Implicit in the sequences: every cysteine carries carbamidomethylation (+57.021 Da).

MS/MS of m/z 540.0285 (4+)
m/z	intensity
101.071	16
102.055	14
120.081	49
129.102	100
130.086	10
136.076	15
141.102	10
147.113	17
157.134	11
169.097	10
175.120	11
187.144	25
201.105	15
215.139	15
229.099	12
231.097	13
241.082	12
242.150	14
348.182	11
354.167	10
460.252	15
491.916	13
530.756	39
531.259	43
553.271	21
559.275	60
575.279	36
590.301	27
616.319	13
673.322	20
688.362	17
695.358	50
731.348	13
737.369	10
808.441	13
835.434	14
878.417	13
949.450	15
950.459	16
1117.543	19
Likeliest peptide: EELQAIKPMPAAFDHNFAK
Certainty: 0.90
PTMs: none
Calculated monoisotopic mass: 2156.0725 Da
Bonds covered: 8 of 18
Measured neutral mass: 2156.085 Da
Residues the ladder does not order: E1-I6, P8-M9, P10-A11, H15-A18
Fragment ions:
mz,ion
147.113,y1
616.319,y5
731.348,y6
878.417,y7
949.450,y8
1117.543,y10
559.275,y10²⁺
673.322,y12²⁺
737.369,y13²⁺
491.916,y13³⁺
129.102,y1-H2O
130.086,y1-NH3
241.082,b2-H2O
354.167,b3-H2O
102.055,a1
231.097,a2
101.071,imm Q
120.081,imm F
Further peaks fit a co-eluting peptide: QDFLDAVDR/2 at m/z 539.76, with y1 175.120, y4 460.252, y5 575.279, y6 688.362, y7 835.434, y8 950.459

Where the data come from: The proteins had been digested by trypsin. The measurements used Orbitrap Exploris 480 as the mass spectrometer and HCD for fragmentation.